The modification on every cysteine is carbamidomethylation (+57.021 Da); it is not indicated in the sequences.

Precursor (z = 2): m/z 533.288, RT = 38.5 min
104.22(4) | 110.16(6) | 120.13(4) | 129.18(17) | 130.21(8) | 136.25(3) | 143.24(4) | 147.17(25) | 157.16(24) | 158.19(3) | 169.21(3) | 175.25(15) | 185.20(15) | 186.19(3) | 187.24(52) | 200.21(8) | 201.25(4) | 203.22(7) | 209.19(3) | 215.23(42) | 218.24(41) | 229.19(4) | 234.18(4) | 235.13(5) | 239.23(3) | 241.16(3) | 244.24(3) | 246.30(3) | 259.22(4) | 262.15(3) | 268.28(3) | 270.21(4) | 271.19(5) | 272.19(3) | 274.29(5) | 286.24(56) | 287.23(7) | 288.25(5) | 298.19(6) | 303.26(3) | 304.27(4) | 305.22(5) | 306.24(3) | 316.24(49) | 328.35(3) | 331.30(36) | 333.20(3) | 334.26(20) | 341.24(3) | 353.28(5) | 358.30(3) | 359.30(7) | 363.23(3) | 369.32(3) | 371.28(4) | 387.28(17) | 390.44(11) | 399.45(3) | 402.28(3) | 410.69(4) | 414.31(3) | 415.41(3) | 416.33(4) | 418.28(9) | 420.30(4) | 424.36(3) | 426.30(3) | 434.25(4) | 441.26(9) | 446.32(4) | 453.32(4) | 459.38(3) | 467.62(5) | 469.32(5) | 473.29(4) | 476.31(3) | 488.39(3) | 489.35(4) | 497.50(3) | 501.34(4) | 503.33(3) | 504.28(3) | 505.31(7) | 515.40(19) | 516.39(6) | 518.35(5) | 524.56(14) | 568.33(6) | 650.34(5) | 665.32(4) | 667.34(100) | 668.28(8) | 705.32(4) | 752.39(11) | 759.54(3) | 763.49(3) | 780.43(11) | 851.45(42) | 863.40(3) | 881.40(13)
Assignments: y1 = 175.25 | y2 = 304.27 | y3 = 441.26 | y5 = 667.34 | y5++ = 334.26 | y6 = 780.43 | y7 = 851.45 | b2 = 215.23 | b3 = 286.24 | y1-H2O = 157.16 | y5-NH3 = 650.34 | b3-H2O = 268.28 | a2 = 187.24 | precursor-H2O++ = 524.56 | imm H = 110.16 | y5 iso1 = 668.28
Best candidate: TLAIPEHER - confident, 99%
PTMs: none; Molecular formula: C46H76N14O15; Intensity explained: 43%; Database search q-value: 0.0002; Source protein: Tail assembly-like protein (SPN3US_0157, G5DEQ0); Residues: 181-189; Neutral mass: 1064.561 Da

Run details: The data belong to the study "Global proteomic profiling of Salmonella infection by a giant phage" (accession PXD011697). Species sampled: Salmonella phage SPN3US. Protease for the digest: trypsin. Data were collected on Orbitrap Fusion Lumos. Fragment masses are of low resolution, good to about 0.5 m/z.